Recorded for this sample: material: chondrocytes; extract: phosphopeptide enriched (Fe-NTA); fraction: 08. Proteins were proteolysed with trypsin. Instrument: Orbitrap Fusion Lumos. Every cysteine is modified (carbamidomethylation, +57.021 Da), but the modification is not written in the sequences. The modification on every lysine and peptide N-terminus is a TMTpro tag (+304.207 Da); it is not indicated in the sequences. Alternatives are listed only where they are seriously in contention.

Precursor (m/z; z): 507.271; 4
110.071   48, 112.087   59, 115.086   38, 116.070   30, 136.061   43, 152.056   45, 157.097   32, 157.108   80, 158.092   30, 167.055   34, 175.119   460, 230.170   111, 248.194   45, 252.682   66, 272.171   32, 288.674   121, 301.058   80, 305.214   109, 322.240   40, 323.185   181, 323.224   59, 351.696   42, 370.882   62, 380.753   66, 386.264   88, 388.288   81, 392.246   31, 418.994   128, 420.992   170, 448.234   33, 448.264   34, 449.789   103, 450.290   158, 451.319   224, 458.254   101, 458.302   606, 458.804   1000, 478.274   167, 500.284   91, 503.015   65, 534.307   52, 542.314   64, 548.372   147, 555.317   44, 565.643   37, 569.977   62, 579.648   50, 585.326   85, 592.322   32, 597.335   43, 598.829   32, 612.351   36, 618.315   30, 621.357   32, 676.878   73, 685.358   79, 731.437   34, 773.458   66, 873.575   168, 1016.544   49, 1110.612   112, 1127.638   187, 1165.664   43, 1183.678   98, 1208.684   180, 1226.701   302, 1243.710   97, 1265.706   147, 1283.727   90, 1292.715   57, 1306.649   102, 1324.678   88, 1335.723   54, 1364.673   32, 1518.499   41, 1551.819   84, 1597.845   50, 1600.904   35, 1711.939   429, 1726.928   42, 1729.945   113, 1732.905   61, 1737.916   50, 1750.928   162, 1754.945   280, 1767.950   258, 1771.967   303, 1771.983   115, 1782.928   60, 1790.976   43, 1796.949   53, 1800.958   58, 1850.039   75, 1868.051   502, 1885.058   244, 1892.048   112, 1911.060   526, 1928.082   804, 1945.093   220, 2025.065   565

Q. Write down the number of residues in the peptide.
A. It contains 15 residues.

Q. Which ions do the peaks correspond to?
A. {"y1+ +R": 175.119, "y4+ +PNR": 542.314, "y10+": 1127.638, "y11+ +V": 1226.701, "y12+ +G": 1283.727, "b2++ +RD": 288.674, "y1-H2O+": 157.108, "y1-NH3+": 158.092, "y7-NH3++": 448.264, "y10-NH3+": 1110.612, "y10-H2O++": 555.317, "y11-H2O+": 1208.684, "y12-H2O+": 1265.706, "y13-H3PO4++": 676.878, "b3-H3PO4++": 323.185, "b4-H3PO4++": 351.696, "b8-H3PO4+": 1016.544, "p-NH3++++": 503.015, "immonium R-NH3": 112.087, "whole tag": 305.214}

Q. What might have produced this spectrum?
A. RDS(+79.97)GVGASLTRPNRR [99%]

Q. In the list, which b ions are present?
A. b2.

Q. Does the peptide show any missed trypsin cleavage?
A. After R1 and R14; 2 in total.

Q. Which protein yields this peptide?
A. StAR-related lipid transfer protein 13 (Stard13, Q923Q2), residues 570 to 584.